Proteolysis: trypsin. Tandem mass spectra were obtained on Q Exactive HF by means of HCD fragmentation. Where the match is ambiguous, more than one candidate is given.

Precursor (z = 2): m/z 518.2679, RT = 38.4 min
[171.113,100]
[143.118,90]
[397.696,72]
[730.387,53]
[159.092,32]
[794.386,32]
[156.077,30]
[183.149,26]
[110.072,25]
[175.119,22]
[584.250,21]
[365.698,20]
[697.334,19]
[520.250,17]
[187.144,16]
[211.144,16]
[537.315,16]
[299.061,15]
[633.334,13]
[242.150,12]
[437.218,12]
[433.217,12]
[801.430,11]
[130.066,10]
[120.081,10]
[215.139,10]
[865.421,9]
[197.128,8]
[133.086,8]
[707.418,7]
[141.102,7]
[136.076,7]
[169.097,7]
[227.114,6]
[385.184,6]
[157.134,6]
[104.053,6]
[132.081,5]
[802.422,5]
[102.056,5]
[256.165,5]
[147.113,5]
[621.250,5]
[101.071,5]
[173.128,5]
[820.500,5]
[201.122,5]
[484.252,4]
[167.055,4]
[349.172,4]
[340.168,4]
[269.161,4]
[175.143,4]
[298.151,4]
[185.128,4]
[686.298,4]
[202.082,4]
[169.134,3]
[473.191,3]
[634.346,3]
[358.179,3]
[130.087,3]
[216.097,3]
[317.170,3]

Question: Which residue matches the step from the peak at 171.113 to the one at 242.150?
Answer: Taking the difference yields 71.037, in agreement with alanine (A), residue mass 71.037.

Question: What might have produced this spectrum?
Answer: GLAPLM(+15.99)FDR (confidence 99%)

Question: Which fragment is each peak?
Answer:
immonium M: 104.053
immonium F: 120.081
int(AP-CO): 141.102
a2: 143.118
int(LA-CO): 157.134
int(AP): 169.097
b2: 171.113
y1: 175.119
int(PL-CO): 183.149
int(LA): 185.128
int(PL): 211.144
b3: 242.150
y5-CH4SO(2+): 317.170
y5-H2O(2+): 340.168
y5(2+): 349.172
int(PLM(+15.99)): 358.179
y6-CH4SO(2+): 365.698
y6(2+): 397.696
y7(2+): 433.217
y3: 437.218
y4-CH4SO: 520.250
y4: 584.250
y5-CH4SO: 633.334
y5: 697.334
y6-CH4SO: 730.387
y6: 794.386
y7-CH4SO: 801.430
y7: 865.421